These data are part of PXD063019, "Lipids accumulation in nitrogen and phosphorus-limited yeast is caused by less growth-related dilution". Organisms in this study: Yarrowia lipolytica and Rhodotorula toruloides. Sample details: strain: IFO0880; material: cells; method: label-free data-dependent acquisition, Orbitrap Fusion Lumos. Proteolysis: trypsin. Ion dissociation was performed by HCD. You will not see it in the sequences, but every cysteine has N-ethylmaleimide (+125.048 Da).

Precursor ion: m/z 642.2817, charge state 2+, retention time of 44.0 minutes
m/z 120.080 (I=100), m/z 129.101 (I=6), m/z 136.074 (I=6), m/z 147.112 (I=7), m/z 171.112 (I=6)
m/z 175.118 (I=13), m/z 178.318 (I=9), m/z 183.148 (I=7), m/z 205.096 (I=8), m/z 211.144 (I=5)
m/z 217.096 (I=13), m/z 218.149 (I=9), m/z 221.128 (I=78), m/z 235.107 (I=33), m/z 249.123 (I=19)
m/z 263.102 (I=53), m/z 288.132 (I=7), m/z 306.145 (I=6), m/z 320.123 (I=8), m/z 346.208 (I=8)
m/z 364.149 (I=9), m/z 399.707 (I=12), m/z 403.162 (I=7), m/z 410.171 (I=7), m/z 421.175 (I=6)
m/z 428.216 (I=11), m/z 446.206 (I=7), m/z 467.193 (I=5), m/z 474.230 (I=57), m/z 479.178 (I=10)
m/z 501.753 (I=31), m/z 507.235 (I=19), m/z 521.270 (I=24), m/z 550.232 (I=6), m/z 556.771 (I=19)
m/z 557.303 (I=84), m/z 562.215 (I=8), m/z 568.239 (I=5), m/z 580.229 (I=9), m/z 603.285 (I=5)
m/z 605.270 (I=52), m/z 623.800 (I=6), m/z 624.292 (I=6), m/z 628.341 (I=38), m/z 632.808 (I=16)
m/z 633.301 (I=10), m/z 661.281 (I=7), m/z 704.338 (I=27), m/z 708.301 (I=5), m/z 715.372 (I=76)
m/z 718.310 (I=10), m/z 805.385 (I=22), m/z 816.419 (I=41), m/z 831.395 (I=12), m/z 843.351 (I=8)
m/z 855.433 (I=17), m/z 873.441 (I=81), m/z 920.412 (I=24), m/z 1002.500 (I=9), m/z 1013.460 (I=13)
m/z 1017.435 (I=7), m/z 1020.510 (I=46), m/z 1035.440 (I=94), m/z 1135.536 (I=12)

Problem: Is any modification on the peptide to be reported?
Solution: Modifications to report: none.

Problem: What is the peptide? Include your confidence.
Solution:
1. TFDDTVMPSDR (99%)

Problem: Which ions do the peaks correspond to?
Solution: {"imm F": 120.080, "y9": 1035.440, "a2": 221.128, "y4": 474.230, "y5": 605.270, "y6": 704.338, "y8": 920.412, "y7": 805.385, "b2": 249.123, "y1": 175.118, "b4": 479.178, "b5": 580.229, "b3": 364.149, "b5-H2O": 562.215, "y9-H2O": 1017.435, "b6-H2O": 661.281}

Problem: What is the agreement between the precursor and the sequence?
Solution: Expected m/z 642.2823; deviation -0.9 ppm.